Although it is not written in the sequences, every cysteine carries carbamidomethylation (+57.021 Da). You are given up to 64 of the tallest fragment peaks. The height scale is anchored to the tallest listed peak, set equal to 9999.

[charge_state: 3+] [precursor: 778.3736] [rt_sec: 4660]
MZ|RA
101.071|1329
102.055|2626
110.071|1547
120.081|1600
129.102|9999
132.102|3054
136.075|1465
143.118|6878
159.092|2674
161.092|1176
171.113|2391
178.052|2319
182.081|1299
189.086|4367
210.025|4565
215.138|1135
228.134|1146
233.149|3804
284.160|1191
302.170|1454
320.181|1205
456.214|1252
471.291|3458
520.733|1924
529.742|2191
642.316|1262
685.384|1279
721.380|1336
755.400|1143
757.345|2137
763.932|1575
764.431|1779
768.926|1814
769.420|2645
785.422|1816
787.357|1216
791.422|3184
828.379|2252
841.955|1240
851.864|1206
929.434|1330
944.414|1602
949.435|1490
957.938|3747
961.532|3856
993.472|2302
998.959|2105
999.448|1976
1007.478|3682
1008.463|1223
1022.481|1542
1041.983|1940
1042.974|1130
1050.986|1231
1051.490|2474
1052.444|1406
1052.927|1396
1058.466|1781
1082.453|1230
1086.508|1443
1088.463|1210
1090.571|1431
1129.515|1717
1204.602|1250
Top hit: QRELDDATEANEGLSREVSTL
How sure: 0.90
Mods: none; Chemical formula: C94H157N29O40; Precursor mass error: -6.5 ppm; Backbone bonds with an ion: 13 of 20; Source protein: Myosin-10 (MYH10, P35580)
Fragment ions:
132.102  y1+
233.149  y2+
320.181  y3+
791.422  y7+
961.532  y9+
1090.571  y10+
1204.602  y11+
642.316  b5+
757.345  b6+
828.379  b7+
929.434  b8+
1058.466  b9+
529.742  b9++
1129.515  b10+
957.938  b17++
1007.478  b18++
1050.986  b19++
215.138  y2-H2O+
302.170  y3-H2O+
456.214  b8-H2O++
520.733  b9-H2O++
949.435  b17-NH3++
998.959  b18-NH3++
1041.983  b19-H2O++
101.071  a1+
102.055  Imm-E
1051.490  b19++ isotope

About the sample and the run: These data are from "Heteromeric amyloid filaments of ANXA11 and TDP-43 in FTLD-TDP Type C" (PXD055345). organism=Homo sapiens. The sample: material: prefrontal cortex, sarkosyl-insoluble filament extract; clinical group: FTLD-TDP type C; extract: sarkosyl-insoluble, chymotrypsin digest; fraction: 1. The protease here was chymotrypsin. Recorded with HCD fragmentation (instrument: Q Exactive Plus).